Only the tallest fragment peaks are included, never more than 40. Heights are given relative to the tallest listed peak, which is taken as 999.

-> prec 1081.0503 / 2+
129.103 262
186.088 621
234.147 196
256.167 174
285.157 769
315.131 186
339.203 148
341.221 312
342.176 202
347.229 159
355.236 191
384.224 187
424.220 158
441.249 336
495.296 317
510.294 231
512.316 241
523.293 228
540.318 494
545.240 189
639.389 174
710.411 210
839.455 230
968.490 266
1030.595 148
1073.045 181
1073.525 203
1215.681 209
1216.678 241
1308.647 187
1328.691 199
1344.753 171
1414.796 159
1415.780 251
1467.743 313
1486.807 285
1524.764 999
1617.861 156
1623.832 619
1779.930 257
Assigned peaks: y10 (1215.68), y12 +AQ (1414.80), b5 (545.24), y1-H2O (129.10), y10 isotope (1216.68)
Candidate: MVNEAMAAQWADVNIIKEK
Chance of being right: 60%
Measured neutral mass: 2160.086 Da

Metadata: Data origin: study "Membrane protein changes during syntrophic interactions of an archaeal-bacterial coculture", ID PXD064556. The study covers Nitratidesulfovibrio vulgaris str. Hildenborough and Methanococcus maripaludis S2. Sample conditions: material: whole cells; medium: CCMA medium, anaerobic, 37 °C; time: stationary phase. Proteins were proteolysed with trypsin. Instrument used: Orbitrap Exploris 480. Fragmentation used: HCD.